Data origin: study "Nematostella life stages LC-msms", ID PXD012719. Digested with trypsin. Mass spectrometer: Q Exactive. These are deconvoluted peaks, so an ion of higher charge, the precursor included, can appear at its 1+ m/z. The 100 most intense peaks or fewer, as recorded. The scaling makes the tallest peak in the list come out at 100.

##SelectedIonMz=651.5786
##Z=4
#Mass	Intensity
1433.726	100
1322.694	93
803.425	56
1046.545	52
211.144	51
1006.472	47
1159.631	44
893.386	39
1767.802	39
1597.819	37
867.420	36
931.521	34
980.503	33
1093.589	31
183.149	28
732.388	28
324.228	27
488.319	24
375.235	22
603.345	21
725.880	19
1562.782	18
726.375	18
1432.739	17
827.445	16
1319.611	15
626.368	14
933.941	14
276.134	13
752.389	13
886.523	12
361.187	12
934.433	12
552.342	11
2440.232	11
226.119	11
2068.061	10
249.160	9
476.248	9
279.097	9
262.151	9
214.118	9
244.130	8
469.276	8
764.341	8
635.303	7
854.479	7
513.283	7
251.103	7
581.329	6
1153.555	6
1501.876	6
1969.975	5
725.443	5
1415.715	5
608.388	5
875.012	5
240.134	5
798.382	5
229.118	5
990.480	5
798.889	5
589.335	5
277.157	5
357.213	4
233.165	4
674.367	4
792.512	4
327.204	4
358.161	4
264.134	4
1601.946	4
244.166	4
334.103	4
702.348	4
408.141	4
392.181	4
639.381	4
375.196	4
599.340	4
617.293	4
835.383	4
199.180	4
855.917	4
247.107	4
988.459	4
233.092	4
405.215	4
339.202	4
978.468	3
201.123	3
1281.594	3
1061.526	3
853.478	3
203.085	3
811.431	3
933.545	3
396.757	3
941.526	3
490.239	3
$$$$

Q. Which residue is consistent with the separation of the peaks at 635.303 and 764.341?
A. The match is glutamate (E): gap 129.038, residue mass 129.043.

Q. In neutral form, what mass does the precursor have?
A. In daltons, 2602.285, from (m/z − 1.00728) × 4.

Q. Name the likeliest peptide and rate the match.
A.
1. YDEKVEELFQYLDKAEDILSR - confident, 99%

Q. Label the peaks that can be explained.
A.
mz,ion
201.12,int(LS)
229.12,int(VE)
244.13,int(DK)
251.10,a2
262.15,y2
276.13,int(FQ)
279.10,b2
339.20,int(EKV-H2O)
357.21,int(EKV)
358.16,int(VEE)
375.24,y3
392.18,int(YLD)
405.22,int(QYL)
408.14,b3
488.32,y4
603.35,y5
617.29,b5-H2O
635.30,b5
725.88,y12++
732.39,y6
764.34,b6
803.43,y7
893.39,b7
931.52,y8
988.46,b8-H2O
1006.47,b8
1046.55,y9
1159.63,y10
1281.59,b10
1322.69,y11
1432.74,y12-H2O
1433.73,y12-NH3
1597.82,y13
2068.06,y17
2440.23,y20

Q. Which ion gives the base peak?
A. Assignment for m/z 1433.726: y12-NH3, i.e. the last 12 residues (QYLDKAEDILSR), charge 1+ after loss of ammonia.

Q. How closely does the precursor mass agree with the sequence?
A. With a calculated m/z of 651.5773, the error comes to +1.9 ppm.

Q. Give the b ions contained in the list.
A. b2, b3, b5, b6, b7, b8 and b10.